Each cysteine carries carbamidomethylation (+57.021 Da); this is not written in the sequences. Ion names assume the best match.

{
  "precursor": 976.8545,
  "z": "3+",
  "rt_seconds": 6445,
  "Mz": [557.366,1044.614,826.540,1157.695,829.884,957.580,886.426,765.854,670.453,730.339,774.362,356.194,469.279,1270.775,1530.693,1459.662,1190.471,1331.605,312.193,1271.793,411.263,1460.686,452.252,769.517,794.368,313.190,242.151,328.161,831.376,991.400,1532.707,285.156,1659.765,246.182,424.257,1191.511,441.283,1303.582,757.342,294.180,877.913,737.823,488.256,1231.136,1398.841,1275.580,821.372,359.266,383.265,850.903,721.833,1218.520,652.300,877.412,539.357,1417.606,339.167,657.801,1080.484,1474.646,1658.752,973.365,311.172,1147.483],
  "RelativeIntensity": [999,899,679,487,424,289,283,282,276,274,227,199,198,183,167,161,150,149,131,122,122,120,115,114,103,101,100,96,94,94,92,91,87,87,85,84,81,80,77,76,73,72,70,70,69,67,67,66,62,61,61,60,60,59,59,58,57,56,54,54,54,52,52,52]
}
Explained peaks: 246.182 = y2+ +VK | 359.266 = y3+ +L | 557.366 = y5+ +PT | 670.453 = y6+ +I | 769.517 = y7+ +V | 826.540 = y8+ +G | 957.580 = y9+ +M | 1044.614 = y10+ +S | 1157.695 = y11+ +I | 1270.775 = y12+ +L | 1398.841 = y13+ +Q | 242.151 = b3+ +ALG | 356.194 = b4+ +N | 469.279 = b5+ +I | 1218.520 = b11+ | 1331.605 = b12+ +L | 1459.662 = b13+ +Q | 730.339 = b13++ | 1530.693 = b14+ +A | 765.854 = b14++ | 1658.752 = b15+ +Q | 829.884 = b15++ | 886.426 = b16++ +L | 539.357 = y5-H2O+ | 339.167 = b4-NH3+ | 452.252 = b5-NH3+ | 774.362 = b7-H2O+ | 757.342 = b14-NH3++ | 821.372 = b15-NH3++ | 877.412 = b16-H2O++ | 877.913 = b16-NH3++ | 441.283 = a5+ | 285.156 = int. LGN | 294.180 = int. IPT-H2O | 312.193 = int. IPT | 313.190 = int. LQA | 328.161 = int. QAQ | 411.263 = int. VIPT | 1659.765 = b15+ isotope
Candidate peptides:
#1 ALGNICYDSHSLQAQLISMGVIPTLVK 0.99
Modifications: only the fixed ones | Calculated monoisotopic mass: 2927.5249 Da | Error: +5.7 ppm | Backbone bonds with an ion: 17 of 26 | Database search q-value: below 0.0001 | Protein: Rap1 GTPase-GDP dissociation stimulator 1 (Q8BKH0) | Species: Mus musculus | Measured neutral mass: 2927.542 Da

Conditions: Sample: Mus musculus. Conditions of this sample: material: brain tryptic digest; dose: 100 ng peptide injected. The sample was digested using trypsin. Data were collected with HCD fragmentation on Q Exactive.